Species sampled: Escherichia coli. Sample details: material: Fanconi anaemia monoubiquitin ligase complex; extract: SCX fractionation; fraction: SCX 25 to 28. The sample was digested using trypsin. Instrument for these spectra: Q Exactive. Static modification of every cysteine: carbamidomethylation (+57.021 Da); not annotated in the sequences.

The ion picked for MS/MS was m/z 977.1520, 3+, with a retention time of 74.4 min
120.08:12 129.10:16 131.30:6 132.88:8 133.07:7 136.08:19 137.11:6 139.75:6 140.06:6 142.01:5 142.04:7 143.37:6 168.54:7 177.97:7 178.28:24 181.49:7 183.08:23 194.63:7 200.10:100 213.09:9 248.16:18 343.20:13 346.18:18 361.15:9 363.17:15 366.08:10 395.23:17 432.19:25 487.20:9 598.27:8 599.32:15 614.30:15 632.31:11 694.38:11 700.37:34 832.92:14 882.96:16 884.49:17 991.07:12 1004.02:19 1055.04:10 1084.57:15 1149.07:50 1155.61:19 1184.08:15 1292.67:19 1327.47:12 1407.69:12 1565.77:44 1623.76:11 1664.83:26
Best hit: AQYSIAGMTSGVVVGTDHAAEAITGFFTK - confident
Elemental formula: C130H201N33O42S
Precursor error: +0.5 ppm
Matched intensity: 61%
Bond coverage: 15 of 28
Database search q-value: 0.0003
Organism: Escherichia coli
Residues whose order the peaks leave open: A1-Q2, S4-I5, A6-T9, S10-V13, G15-T16, A20-E21, A22-I23, G25-F26, T28-K29
Explained peaks:
ion	m/z
y2	248.16
y3	395.23
y5	599.32
y6	700.37
y8	884.49
y10	1084.57
y11	1155.61
y12	1292.67
y13	1407.69
y15	1565.77
y16	1664.83
y16 2+	832.92
y20 2+	1004.02
y24 2+	1184.08
b2	200.10
b3	363.17
y1-H2O	129.10
b2-NH3	183.08
b4-H2O	432.19
internal SGVV	343.20
Imm-F	120.08
Imm-Y	136.08